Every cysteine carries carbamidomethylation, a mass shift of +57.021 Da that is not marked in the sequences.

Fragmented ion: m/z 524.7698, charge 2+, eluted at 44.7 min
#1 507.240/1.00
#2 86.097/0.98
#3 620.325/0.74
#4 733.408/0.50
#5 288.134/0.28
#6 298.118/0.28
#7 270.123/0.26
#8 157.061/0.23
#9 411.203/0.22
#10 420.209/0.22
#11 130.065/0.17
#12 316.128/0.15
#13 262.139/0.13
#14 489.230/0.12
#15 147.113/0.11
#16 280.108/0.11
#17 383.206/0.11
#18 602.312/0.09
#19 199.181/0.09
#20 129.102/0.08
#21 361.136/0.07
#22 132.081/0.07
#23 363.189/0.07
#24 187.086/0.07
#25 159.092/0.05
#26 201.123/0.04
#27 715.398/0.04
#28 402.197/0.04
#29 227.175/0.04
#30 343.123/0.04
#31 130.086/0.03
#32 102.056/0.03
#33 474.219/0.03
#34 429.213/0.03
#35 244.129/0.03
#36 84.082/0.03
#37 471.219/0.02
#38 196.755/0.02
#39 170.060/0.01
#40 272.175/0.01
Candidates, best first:
  EWLLSGTN[Deamidated]K - 99%
Calculated monoisotopic mass: 1047.5237 Da
Mass error: +1.3 ppm
Source protein: Uncharacterized protein (SMACR_12071, A0A8S8ZY69)
Location: 628-636
Organism: Sordaria macrospora
Order not shown by the fragments: E1-W2
Peak annotations:
imm(K-NH3): 84.082
imm(L/I): 86.097
a1: 102.056
y1-H2O: 129.102
y1-NH3: 130.086
y1: 147.113
imm(W): 159.092
internal LL-CO: 199.181
internal LS: 201.123
internal LL: 227.175
y2-H2O: 244.129
y2: 262.139
a2: 288.134
b2-H2O: 298.118
b2: 316.128
internal SGTN[Deamidated]: 361.136
y3: 363.189
y4-H2O: 402.197
b3-H2O: 411.203
y4: 420.209
b3: 429.213
y5-H2O: 489.230
y5: 507.240
y6-H2O: 602.312
y6: 620.325
y7-H2O: 715.398
y7: 733.408

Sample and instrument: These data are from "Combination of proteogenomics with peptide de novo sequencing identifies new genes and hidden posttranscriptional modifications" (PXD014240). Sample source (organism): Sordaria macrospora. The sample: strain: R19027 (wild type); genotype: wild type; genome: PRJNA391581; material: mycelium; time: 7 days; medium: BMM liquid medium; method: trypsin digestion, pH 8. Proteins were proteolysed with trypsin.